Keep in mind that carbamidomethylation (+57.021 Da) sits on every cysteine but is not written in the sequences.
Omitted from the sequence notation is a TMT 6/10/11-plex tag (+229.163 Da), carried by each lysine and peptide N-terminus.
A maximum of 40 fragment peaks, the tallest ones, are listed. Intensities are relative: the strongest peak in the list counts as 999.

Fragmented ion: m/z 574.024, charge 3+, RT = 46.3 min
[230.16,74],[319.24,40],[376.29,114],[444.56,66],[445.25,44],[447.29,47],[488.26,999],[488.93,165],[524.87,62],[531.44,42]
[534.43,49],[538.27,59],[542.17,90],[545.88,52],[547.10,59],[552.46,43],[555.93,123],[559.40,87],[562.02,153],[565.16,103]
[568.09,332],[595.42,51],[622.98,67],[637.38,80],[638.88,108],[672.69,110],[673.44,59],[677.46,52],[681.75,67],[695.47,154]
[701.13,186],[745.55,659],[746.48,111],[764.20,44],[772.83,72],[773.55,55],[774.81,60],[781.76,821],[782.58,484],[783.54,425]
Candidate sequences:
1) TISVDGNKAK, 99%
Modifications: only the fixed ones; Cleavages seen: 7 of 9; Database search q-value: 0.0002; Protein match: Ras-related protein Rab-18 (RAB18, Q9NP72); Protein positions: 49-58; Taxon: Homo sapiens; Neutral mass: 1719.050 Da
Assigned peaks: 376.29: y1 | 444.56: b2 | 447.29: y2 | 488.26: y5++ | 531.44: b3 | 545.88: y6++ | 568.09: precursor-H2O+++ | 595.42: y7++ | 637.38: b8++ | 638.88: y8++ | 695.47: y9++ | 745.55: b5 | 746.48: b5 isotope

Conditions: The sample material stems from Homo sapiens. Peptides were generated by digestion with trypsin. Fragment spectra were generated by CID and measured on Orbitrap Fusion Lumos. Expect fragment mass errors of up to 0.5 m/z.